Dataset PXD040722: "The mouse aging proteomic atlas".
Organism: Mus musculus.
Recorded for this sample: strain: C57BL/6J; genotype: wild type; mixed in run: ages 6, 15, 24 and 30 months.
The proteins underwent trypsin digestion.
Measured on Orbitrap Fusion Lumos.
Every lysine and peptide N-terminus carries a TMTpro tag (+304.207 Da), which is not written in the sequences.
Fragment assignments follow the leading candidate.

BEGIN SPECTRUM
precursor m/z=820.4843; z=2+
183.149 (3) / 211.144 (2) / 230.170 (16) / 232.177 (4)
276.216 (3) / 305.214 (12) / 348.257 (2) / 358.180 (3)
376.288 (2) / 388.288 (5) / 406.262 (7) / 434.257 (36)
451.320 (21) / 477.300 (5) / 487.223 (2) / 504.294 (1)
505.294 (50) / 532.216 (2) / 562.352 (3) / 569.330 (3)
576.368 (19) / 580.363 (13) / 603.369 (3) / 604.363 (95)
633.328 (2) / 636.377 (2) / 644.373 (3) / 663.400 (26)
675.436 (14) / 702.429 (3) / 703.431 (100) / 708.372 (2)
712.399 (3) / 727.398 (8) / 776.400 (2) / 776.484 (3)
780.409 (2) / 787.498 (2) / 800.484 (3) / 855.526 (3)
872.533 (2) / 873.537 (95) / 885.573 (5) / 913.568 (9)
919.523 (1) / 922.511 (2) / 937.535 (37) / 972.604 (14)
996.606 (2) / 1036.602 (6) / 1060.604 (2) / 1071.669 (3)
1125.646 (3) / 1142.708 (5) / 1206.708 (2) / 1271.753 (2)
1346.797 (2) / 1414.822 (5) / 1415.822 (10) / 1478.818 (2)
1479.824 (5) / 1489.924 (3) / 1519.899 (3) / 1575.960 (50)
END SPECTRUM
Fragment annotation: 451.320 [y1 +K] | 580.363 [y2 +E] | 727.398 [y3 +M[Oxidation]] | 937.535 [y5 +PI] | 1036.602 [y6 +V] | 1206.708 [y8 +AV] | 434.257 [b1 +E] | 505.294 [b2 +A] | 604.363 [b3 +V] | 703.431 [b4 +V] | 800.484 [b5 +P] | 913.568 [b6 +I] | 1060.604 [b7 +M[Oxidation]] | 562.352 [y2-18] | 663.400 [y3-64] | 776.484 [y4-64] | 873.537 [y5-64] | 919.523 [y5-18] | 972.604 [y6-64] | 1071.669 [y7-64] | 1142.708 [y8-64] | 996.606 [b7-64] | 1125.646 [b8-64] | 406.262 [a1] | 477.300 [a2] | 576.368 [a3] | 675.436 [a4] | 885.573 [a6] | 183.149 [int(PI-28)] | 211.144 [int(PI)] | 358.180 [int(PIM[Oxidation])] | 487.223 [int(PIM[Oxidation]E)] | 305.214 [tag ion]
Proposed peptide: EAVVPIM[Oxidation]EK, 99%
Molecular formula: C61[13C]14H128N12[15N]4O21S; Calculated mass: 1638.9512 Da; Mass error: +1.8 ppm; Cleavages seen: 8 of 8; Protein match: Lysosomal thioesterase PPT2 (Ppt2, O35448); Location: 92-100; Taxon: Mus musculus; Measured neutral mass: 1638.954 Da